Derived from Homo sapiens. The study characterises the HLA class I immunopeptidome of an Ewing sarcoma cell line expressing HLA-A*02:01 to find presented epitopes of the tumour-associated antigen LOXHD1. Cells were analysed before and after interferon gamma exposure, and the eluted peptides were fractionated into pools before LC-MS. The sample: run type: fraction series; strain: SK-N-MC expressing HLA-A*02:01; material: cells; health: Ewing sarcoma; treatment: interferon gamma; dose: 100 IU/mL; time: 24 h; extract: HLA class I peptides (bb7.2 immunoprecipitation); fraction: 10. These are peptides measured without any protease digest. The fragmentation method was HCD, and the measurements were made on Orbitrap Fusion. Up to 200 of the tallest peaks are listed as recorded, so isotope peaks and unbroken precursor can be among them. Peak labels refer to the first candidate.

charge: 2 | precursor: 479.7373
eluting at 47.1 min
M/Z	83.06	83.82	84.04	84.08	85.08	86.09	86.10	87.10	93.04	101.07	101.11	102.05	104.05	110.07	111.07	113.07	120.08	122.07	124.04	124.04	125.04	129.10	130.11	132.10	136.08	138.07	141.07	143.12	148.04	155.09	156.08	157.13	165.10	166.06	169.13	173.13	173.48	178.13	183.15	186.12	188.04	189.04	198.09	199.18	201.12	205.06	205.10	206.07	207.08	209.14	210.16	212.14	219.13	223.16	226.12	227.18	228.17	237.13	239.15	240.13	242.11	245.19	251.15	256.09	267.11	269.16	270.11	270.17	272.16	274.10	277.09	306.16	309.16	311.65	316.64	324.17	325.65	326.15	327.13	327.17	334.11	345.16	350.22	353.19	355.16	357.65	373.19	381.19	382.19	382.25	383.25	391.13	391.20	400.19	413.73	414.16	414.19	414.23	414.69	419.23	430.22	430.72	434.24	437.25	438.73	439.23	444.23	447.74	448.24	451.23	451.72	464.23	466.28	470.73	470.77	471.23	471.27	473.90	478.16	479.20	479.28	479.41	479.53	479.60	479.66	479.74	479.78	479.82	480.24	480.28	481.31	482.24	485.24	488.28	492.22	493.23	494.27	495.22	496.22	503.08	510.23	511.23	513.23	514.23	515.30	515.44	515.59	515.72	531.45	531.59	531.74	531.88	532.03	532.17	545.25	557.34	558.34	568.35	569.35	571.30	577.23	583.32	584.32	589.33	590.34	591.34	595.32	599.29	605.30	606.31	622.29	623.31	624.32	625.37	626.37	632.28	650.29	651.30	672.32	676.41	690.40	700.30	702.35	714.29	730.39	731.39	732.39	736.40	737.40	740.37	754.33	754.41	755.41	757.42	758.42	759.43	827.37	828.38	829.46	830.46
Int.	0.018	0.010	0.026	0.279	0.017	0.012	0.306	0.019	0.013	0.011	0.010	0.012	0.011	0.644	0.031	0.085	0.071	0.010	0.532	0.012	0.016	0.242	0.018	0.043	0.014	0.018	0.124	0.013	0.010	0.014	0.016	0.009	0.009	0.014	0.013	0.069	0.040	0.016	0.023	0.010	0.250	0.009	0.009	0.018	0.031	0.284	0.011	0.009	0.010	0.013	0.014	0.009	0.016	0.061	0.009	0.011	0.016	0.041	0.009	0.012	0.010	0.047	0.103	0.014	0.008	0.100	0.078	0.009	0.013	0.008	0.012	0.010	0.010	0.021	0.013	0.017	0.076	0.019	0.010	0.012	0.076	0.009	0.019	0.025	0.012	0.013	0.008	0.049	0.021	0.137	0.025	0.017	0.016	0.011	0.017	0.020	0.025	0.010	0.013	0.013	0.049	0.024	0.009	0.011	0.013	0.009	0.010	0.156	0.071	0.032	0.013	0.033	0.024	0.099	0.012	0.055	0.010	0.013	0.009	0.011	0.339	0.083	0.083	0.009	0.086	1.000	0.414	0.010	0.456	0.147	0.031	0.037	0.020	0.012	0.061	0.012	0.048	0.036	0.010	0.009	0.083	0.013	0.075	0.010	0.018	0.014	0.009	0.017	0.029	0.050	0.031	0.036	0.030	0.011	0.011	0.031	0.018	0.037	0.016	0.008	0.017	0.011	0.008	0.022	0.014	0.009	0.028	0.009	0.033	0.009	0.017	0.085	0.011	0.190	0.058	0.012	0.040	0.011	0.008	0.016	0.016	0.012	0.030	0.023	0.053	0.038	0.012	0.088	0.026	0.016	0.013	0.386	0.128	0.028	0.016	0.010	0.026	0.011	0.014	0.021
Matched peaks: 132.10 (y1 +I), 245.19 (y2 +L), 382.25 (y3 +H), 568.35 (y5 +SV), 625.37 (y6 +G), 754.41 (y7 +E), 451.23 (y8++ +M(ox)), 205.06 (b2 +GM(ox)), 334.11 (b3 +E), 391.13 (b4 +G), 577.23 (b6 +SV), 714.29 (b7 +H), 357.65 (b7++), 827.37 (b8 +L), 414.19 (b8++), 227.18 (y2-H2O), 736.40 (y7-H2O), 419.23 (y8-CH4SO++), 141.07 (b2-CH4SO), 270.11 (b3-CH4SO), 327.13 (b4-CH4SO), 414.16 (b5-CH4SO), 513.23 (b6-CH4SO), 650.29 (b7-CH4SO), 447.74 (prec-CH4SO++), 470.73 (prec-H2O++), 479.74 (prec++), 256.09 (internal EGS-H2O), 274.10 (internal EGS), 306.16 (internal SVH-H2O), 324.17 (internal SVH), 350.22 (internal VHL), 381.19 (internal GSVH), 437.25 (internal SVHL), 84.04 (immonium E-H2O), 86.10 (immonium L/I), 102.05 (immonium E), 104.05 (immonium M), 110.07 (immonium H), 87.10 (immonium L/I isotope), 111.07 (immonium H isotope), 206.07 (b2 isotope), 382.19 (internal GSVH isotope), 383.25 (y3 isotope), 414.69 (b8++ isotope), 448.24 (prec-CH4SO++ isotope), 451.72 (y8++ isotope), 471.23 (prec-H2O++ isotope), 480.24 (prec++ isotope), 514.23 (b6-CH4SO isotope), 569.35 (y5 isotope), 626.37 (y6 isotope), 651.30 (b7-CH4SO isotope), 737.40 (y7-H2O isotope), 755.41 (y7 isotope), 828.38 (b8 isotope)
ID: GM(ox)EGSVHLI
P(correct): 0.99
Also possible: n/a
Formula: C40H67N11O14S; Theoretical neutral mass: 957.4590 Da; Precursor mass error: +1.1 ppm; Explained intensity: 49%; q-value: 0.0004; Source protein: Nuclear receptor subfamily 2 group C member 1 (NR2C1, P13056); Residues: 345-353; Observed mass: 957.460 Da; Order not shown by the fragments: S5-V6